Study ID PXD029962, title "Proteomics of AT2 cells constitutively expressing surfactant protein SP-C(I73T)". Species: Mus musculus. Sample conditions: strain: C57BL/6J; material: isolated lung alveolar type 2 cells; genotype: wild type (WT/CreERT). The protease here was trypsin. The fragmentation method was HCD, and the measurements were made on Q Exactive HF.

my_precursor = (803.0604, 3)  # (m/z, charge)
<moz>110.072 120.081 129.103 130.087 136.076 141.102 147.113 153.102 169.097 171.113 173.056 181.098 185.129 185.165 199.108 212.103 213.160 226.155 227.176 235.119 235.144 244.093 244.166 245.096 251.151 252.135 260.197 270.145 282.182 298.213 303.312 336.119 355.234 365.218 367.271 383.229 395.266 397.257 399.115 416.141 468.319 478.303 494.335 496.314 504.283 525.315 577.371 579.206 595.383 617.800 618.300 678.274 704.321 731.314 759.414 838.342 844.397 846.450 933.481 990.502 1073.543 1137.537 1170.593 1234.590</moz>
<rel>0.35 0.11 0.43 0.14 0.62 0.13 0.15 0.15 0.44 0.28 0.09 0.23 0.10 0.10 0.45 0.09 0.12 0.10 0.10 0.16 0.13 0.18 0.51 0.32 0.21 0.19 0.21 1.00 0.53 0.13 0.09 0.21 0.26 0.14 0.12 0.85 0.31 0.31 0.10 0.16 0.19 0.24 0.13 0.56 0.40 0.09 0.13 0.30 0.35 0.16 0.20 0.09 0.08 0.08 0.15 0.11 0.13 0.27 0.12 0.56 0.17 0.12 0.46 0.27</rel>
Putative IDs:
- TPALIVYGDQDPM[Oxidation]GSSSFQHLK, probability 99%
Mods: oxidation on M13; Formula: C106H163N27O35S; Precursor error: +2.8 ppm; Bond coverage: 15 of 21; Protein match: Putative protein-lysine deacylase ABHD14B (Abhd14b, Q8VCR7); Protein positions: 152-173; Precursor neutral mass: 2406.159 Da; Residues the ladder does not order: T1-P2, Y7-D11, S17-F18
Ion assignments:
- y1, 147.113
- y2, 260.197
- y3, 397.257
- y4, 525.315
- y6, 759.414
- y7, 846.450
- y8, 933.481
- y9, 990.502
- y10, 1137.537
- y11, 1234.590
- y11 2+, 617.800
- b2, 199.108
- b3, 270.145
- b4, 383.229
- b5, 496.314
- b6, 595.383
- y1-H2O, 129.103
- y1-NH3, 130.087
- y10-CH4SO, 1073.543
- y11-CH4SO, 1170.593
- b2-H2O, 181.098
- b3-H2O, 252.135
- b4-H2O, 365.218
- b5-H2O, 478.303
- b6-H2O, 577.371
- a2, 171.113
- a4, 355.234
- a5, 468.319
- int. PA-CO, 141.102
- int. PA, 169.097
- int. GD, 173.056
- int. AL, 185.129
- int. IV-CO, 185.165
- int. IV, 213.160
- int. LI, 227.176
- int. DQ, 244.093
- int. PM[Oxidation], 245.096
- int. HL, 251.151
- int. PAL, 282.182
- int. ALI, 298.213
- int. YGD, 336.119
- int. PALI, 395.266
- int. GDQD, 416.141
- int. PALIV, 494.335
- immonium H, 110.072
- immonium F, 120.081
- immonium Y, 136.076
- y11 2+ iso1, 618.300